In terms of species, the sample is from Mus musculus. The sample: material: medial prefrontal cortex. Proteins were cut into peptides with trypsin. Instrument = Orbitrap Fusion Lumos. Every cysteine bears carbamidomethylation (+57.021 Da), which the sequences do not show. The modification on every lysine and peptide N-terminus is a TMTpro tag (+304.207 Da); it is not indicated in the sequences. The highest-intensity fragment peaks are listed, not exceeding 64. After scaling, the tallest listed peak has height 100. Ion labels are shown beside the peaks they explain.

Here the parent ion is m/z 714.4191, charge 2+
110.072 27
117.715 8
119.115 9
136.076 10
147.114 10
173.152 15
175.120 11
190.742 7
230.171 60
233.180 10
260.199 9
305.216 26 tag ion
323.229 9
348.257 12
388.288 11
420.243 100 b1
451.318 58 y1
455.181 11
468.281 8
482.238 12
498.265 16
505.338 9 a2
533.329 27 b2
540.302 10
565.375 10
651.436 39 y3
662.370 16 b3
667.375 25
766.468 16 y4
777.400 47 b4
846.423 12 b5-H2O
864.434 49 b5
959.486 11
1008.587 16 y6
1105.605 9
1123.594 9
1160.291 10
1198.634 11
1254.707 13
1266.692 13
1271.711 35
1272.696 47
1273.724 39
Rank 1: DIEDSIK, probability 0.99
Chemical formula: C50[13C]14H108N10[15N]4O21 | Calculated mass: 1426.8165 Da | Precursor mass error: +5.0 ppm | Matched intensity: 46% | Bonds covered: 6 of 6 | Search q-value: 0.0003 | Source protein: Annexin A3 (Anxa3, O35639) | Position in protein: 223-229 | Protein's organism: Mus musculus